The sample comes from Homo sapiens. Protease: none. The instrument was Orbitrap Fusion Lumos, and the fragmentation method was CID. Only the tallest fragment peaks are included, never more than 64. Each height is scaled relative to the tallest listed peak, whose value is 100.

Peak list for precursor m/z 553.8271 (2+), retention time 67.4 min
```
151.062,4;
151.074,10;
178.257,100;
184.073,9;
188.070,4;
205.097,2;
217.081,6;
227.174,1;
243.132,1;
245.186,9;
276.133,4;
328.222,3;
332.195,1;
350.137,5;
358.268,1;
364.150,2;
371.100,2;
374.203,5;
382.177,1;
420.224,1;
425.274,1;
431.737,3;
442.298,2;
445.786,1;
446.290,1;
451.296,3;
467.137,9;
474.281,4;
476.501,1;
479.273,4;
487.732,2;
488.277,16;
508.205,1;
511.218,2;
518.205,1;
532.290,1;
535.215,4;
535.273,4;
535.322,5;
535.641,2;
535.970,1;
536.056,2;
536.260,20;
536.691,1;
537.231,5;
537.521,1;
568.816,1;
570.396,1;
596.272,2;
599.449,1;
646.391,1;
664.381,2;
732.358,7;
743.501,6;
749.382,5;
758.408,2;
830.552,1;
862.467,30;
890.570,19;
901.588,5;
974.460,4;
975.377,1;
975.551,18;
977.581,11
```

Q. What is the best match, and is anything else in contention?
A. SEFGSKIILL
Confidence in the match: very strong
Competing matches: nothing close

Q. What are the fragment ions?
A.
217.081	b2
227.174	y2-H2O
245.186	y2
358.268	y3
364.150	b3
420.224	FGSK internal
431.737	b8²⁺
445.786	y8²⁺
446.290	y8²⁺ isotope
479.273	b9-H2O²⁺
488.277	b9²⁺
508.205	b5
599.449	y5
732.358	b7-NH3
743.501	y7
749.382	b7
862.467	b8
890.570	y8
975.551	b9
Probable co-eluting peptide: KSLLKIFAW [z=2] - y1 205.097, y2 276.133, b4 442.298, b5 570.396, y5 664.381, b7 830.552, b8 901.588, y8 977.581